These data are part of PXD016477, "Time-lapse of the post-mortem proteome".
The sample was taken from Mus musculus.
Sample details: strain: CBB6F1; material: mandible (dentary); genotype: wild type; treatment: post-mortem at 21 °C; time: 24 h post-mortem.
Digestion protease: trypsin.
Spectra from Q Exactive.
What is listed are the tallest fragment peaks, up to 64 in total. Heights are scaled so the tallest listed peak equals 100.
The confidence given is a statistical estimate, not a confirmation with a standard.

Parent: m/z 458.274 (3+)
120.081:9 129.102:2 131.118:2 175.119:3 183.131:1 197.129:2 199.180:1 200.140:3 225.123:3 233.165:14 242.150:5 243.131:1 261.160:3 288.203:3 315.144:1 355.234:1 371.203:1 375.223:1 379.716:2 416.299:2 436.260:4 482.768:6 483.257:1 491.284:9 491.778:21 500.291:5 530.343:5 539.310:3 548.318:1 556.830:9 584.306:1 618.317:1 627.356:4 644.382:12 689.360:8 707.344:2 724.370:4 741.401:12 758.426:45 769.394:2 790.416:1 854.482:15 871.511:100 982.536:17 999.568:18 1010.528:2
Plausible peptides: {"FILQLNNNKIR": 0.99}
Molecular formula: C62H105N19O16
Cleavages seen: 9 of 10
Organism: Mus musculus
Order not shown by the fragments: F1-I2
Marked peaks: y7 (871.511); y6 (758.426); y8-17^2 (491.778); y8 (999.568); y8-17 (982.536); y7-17 (854.482); a2 (233.165); y6-17 (741.401); y5 (644.382); Imm-F (120.081); y9^2 (556.830); int(LQ) (242.150); y4 (530.343); y8^2 (500.291); y7^2 (436.260); y5-17 (627.356); y1 (175.119); y3-17^2 (200.140); b2 (261.160); y2 (288.203); y3 (416.299); y6^2 (379.716); int(ILQ) (355.234); y6-17^2 (371.203); y9-17^2 (548.318)